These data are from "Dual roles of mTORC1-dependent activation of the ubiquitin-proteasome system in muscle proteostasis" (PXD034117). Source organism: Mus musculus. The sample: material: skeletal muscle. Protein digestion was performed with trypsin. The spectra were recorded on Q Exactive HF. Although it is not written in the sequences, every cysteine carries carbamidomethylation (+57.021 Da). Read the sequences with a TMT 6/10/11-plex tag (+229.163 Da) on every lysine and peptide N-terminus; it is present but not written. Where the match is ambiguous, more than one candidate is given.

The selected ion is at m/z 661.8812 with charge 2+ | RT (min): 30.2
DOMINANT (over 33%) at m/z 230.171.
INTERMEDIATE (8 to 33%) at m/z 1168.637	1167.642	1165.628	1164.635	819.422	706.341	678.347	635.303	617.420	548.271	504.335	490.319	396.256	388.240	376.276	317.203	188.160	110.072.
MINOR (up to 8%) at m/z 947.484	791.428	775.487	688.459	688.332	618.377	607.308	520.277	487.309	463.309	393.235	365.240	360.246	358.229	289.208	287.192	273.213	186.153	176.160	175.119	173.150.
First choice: SACSAIQK
ID confidence: 99%
Modifications: only the fixed ones
Chemical formula: C50[13C]8H101N13[15N]2O17S
Mass error: +3.7 ppm
Explained intensity: 68%
Taxon: Mus musculus
Neutral mass: 1321.748 Da
Order taken from the database: none
Ions assigned:
230.171  cleaved tag
289.208  a1
317.203  b1
360.246  a2
376.276  y1
388.240  b2
487.309  y2-NH3
504.335  y2
520.277  a3
548.271  b3
607.308  a4
617.420  y3
635.303  b4
678.347  a5
688.332  b5-H2O
688.459  y4
706.341  b5
775.487  y5
791.428  a6
819.422  b6
947.484  b7